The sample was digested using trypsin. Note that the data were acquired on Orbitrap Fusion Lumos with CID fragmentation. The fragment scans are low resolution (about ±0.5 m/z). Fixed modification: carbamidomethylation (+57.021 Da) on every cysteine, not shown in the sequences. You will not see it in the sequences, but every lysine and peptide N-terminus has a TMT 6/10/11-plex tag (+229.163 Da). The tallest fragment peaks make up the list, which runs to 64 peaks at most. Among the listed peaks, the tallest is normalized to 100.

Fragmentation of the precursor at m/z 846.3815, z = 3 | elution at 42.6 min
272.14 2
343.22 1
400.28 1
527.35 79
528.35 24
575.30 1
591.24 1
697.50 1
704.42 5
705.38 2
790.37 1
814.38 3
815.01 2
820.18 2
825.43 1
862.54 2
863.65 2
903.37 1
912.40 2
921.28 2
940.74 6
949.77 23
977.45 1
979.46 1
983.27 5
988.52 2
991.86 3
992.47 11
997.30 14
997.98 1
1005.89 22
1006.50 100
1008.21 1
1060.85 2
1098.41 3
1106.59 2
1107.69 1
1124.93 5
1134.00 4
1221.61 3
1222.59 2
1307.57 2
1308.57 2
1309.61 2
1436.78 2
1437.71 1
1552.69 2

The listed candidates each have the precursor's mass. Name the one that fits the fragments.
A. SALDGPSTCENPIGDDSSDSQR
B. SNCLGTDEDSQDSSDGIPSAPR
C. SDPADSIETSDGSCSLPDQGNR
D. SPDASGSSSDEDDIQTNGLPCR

SNCLGTDEDSQDSSDGIPSAPR, choice B.

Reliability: firm, 99%
Identified fragments: {"y2 +PR": 272.14, "y5 +PSA": 527.35, "y7 +GI": 697.50, "b4": 704.42, "b6 +GT": 862.54, "b8 +DE": 1106.59, "b9 +D": 1221.61, "b15²⁺": 921.28, "b16²⁺ +G": 949.77, "b17²⁺ +I": 1005.89, "b17-H2O²⁺": 997.30, "y5 M+1": 528.35, "b4 M+1": 705.38, "b8 M+1": 1107.69, "b9 M+1": 1222.59}